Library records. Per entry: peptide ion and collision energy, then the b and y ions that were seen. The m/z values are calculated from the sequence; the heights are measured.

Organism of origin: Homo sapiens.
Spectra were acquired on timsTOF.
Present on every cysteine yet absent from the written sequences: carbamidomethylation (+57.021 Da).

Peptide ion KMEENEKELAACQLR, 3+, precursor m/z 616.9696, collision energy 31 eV
288.203	26 [y2]
359.687	23 [y6++]
389.185	28 [b3]
416.262	5 [y3]
509.729	58 [b8++]
518.228	19 [b4]
566.271	43 [b9++]
576.292	32 [y4]
647.329	37 [y5]
666.340	32 [y11++]
717.324	15 [b12++]
718.366	100 [y6]
761.313	48 [b6]
795.383	31 [y13++]
831.451	60 [y7]
860.903	52 [y14++]
889.408	23 [b7]
960.493	43 [y8]
1018.451	4 [b8]
1088.588	23 [y9]
1202.572	17 [b10]

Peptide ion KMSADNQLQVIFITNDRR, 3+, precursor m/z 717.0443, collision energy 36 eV
331.220	56 [y2]
418.212	66 [b4]
614.821	43 [b11++]
774.422	36 [y6]
775.340	17 [b7]
808.947	52 [y13++]
866.460	62 [y14++]
921.490	37 [y7]
945.495	87 [y16++]
1011.015	100 [y17++]
1115.551	22 [b10]

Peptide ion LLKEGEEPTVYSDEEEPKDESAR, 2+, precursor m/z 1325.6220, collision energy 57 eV
333.188	100 [y3]
462.231	99 [y4]
484.313	73 [b4]
577.258	89 [y5]
799.420	73 [b7]
802.405	64 [y7]
931.448	35 [y8]
1259.652	80 [b11]